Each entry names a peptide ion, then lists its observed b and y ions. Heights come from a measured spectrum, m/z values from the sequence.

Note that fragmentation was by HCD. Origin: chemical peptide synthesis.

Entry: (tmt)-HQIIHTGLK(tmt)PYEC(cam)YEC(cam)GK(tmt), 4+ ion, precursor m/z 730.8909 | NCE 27
297.168  17.7 y3^2+
304.690  32.3 b3^2+
376.276  29.4 y1
429.761  67.6 b5^2+
433.297  64.7 y2
480.285  29.4 b6^2+
495.288  14.7 b2
496.313  58.8 b9^3+
508.796  14.7 b7^2+
565.338  17.7 b8^2+
593.328  91.2 y3
608.372  35.3 b3
626.033  29.4 b12^3+
679.377  38.2 b13^3+
717.815  26.5 y9^2+
722.370  100.0 y4
733.731  61.8 b14^3+
734.036  91.2 y14^3+
743.967  73.5 b9^2+
776.745  91.2 b15^3+
830.089  29.4 b16^3+
874.025  14.7 b11^2+
885.434  20.6 y5
896.444  23.5 y10^2+
952.986  14.7 y11^2+
981.497  58.8 y12^2+
1018.561  17.7 b13^2+
1032.021  61.8 y13^2+

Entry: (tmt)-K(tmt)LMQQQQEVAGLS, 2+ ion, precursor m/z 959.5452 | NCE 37
219.134  3.0 y2
587.428  22.0 b1
608.368  61.0 b6^2+
672.397  71.0 b7^2+
700.512  11.0 b2
736.918  100.0 b8^2+
786.453  19.0 b9^2+
821.971  7.0 b10^2+
831.553  11.0 b3
850.482  5.0 b11^2+
959.611  11.0 b4
1087.670  10.0 b5
1215.728  7.0 b6
1343.787  2.0 b7
1472.830  2.0 b8

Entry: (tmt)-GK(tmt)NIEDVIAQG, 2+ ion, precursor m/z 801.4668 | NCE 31
204.098  10.0 y2
275.135  6.0 y3
287.192  2.0 b1
388.219  2.0 y4
500.813  9.0 b5^2+
558.327  100.0 b6^2+
607.861  95.0 b7^2+
664.403  98.0 b8^2+
699.922  74.0 b9^2+
758.492  1.0 b3
763.951  39.0 b10^2+
1000.619  2.0 b5
1115.646  7.0 b6
1214.714  7.0 b7
1327.799  7.0 b8
1398.836  6.0 b9

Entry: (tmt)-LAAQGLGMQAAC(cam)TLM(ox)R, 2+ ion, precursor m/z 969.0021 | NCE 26
175.119  18.0 y1
322.154  11.0 y2
343.254  61.0 b1
414.291  62.0 b2
485.328  68.0 b3
536.286  10.0 y4
613.387  100.0 b4
670.409  28.0 b5
696.317  24.0 y5
767.354  21.0 y6
783.493  99.0 b6
838.391  22.0 y7
840.514  26.0 b7
966.450  31.0 y8
971.555  47.0 b8
1097.490  19.0 y9
1099.613  34.0 b9
1154.511  90.0 y10
1170.650  38.0 b10
1241.687  46.0 b11
1267.596  22.0 y11
1324.617  71.0 y12
1401.718  20.0 b12
1452.676  49.0 y13
1523.713  54.0 y14
1594.750  70.0 y15
1615.850  14.0 b14
1762.885  16.0 b15

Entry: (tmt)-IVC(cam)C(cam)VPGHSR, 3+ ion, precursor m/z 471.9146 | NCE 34
175.119  6.0 y1
200.109  3.0 y3^2+
228.619  2.0 y4^2+
262.151  3.0 y2
277.146  18.0 y5^2+
343.254  15.0 b1
399.210  3.0 y3
442.323  25.0 b2
456.231  11.0 y4
553.284  100.0 y5
602.353  23.0 b3
652.353  3.0 y6
762.384  22.0 b4
812.383  1.0 y7
861.452  3.0 b5

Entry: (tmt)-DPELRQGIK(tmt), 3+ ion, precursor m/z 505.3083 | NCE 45
345.197  100.0 b1
376.276  77.0 y1
415.774  2.0 y5^2+
420.742  6.0 b5^2+
442.250  13.0 b2
472.316  27.0 y6^2+
489.360  11.0 y2
513.282  3.0 b7^2+
546.381  24.0 y3
571.292  40.0 b3
585.364  45.0 y8^2+
674.440  11.0 y4
684.377  6.0 b4